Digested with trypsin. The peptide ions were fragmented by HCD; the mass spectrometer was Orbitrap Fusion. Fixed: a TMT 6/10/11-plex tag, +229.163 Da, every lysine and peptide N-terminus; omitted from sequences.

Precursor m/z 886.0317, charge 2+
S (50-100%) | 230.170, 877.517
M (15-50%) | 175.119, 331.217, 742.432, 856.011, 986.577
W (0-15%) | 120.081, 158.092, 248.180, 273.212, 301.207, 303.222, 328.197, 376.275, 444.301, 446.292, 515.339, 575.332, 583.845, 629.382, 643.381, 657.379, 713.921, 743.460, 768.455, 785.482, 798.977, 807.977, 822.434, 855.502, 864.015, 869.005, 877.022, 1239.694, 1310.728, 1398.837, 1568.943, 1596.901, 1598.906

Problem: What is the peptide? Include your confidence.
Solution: TIANRPVNAFLGIR [99%]

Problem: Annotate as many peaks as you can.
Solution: 877.517 = p-NH3++, 230.170 = tag ion, 175.119 = y1, 986.577 = y9, 331.217 = b1, 742.432 = b12++, 768.455 = b5-NH3, 444.301 = b2, 1310.728 = y12-NH3, 120.081 = immonium F, 515.339 = b3, 657.379 = b10++, 785.482 = b5, 877.022 = p-H2O++, 713.921 = b11++, 303.222 = a1, 629.382 = b4, 158.092 = y1-NH3, 575.332 = b9-NH3++, 583.845 = b9++, 328.197 = y3-NH3, 798.977 = b13++, 1239.694 = y11-NH3

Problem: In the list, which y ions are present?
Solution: y1 and y9.